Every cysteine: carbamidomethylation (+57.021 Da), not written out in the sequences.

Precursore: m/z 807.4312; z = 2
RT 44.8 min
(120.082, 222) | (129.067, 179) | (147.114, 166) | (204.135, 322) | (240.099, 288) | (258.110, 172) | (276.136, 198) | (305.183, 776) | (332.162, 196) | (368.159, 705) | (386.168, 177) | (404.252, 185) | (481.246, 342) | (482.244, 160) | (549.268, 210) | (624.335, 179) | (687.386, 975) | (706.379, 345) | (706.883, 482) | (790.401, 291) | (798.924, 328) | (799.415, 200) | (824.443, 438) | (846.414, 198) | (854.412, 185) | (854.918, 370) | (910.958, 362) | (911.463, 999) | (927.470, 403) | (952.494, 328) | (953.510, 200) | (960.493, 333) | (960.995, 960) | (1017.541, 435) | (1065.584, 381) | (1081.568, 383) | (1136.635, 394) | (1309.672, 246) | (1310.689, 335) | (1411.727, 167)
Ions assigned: imm F = 120.082, y_1 = 147.114, y_2 = 204.135, FQ internal = 276.136, y_3 = 305.183, b_3-H2O = 332.162, y_4 = 404.252, b_5 = 549.268, y_11-NH3^2 = 624.335, y_6 = 687.386, y_12^2 = 706.379, y_12^2 iso1 = 706.883, b_7 = 790.401, parent-NH3^2 = 798.924, y_7 = 824.443, b_8 = 927.470, y_8 = 952.494, y_9 = 1065.584, y_10 = 1136.635, b_11 = 1309.672
Proposed peptide: TTFQALQHPWVTGK
Match probability: 99%
Other contenders: nothing close
Mods: none
Elemental formula: C75H112N20O20
Calculated monoisotopic mass: 1612.8362 Da
Protein: Calcium/calmodulin-dependent protein kinase type IV (CAMK4, Q16566)
Precursor neutral mass: 1612.848 Da

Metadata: The sample was obtained from Homo sapiens. Ion dissociation was performed by HCD.